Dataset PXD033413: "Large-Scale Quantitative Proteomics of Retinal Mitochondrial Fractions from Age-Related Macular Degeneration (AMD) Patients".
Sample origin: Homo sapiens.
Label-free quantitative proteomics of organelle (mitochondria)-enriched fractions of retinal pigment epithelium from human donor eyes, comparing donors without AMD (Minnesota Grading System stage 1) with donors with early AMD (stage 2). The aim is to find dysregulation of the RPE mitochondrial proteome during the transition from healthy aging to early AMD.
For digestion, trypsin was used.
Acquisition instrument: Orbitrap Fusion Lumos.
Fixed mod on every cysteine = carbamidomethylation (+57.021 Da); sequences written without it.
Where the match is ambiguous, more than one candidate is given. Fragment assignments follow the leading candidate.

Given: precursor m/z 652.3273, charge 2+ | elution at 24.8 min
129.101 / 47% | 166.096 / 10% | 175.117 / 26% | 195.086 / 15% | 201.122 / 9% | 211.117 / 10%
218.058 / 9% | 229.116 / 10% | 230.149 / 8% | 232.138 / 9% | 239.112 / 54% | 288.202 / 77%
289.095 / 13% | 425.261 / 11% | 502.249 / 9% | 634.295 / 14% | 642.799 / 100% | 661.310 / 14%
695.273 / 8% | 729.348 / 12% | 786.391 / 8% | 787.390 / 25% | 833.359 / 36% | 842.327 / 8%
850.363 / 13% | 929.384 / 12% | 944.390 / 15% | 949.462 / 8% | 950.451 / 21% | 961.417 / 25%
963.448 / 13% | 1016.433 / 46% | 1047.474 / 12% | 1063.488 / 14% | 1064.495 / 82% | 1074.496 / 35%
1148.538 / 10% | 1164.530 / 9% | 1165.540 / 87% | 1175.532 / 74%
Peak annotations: {"y2": 288.202, "y10": 1175.532, "b9": 1016.433, "y7": 833.359, "y9": 1074.496, "y1": 175.117, "y8": 961.417, "y8-NH3": 944.390, "y5": 661.310, "b2": 230.149}
Possible identities:
- KTIQGDEEDLR (confidence 0.99)
Monoisotopic mass: 1302.6416 Da; Precursor mass error: -1.2 ppm; Source protein: Alpha-soluble NSF attachment protein (NAPA, P54920); Neutral mass: 1302.640 Da; Stretches of unproven order: G5-D6, E7-D9
Probably mixed in: HTNYTMEHIR [z=2] - b2 239.112, y3 425.261, y6 786.391, y8 1063.488, y9 1164.530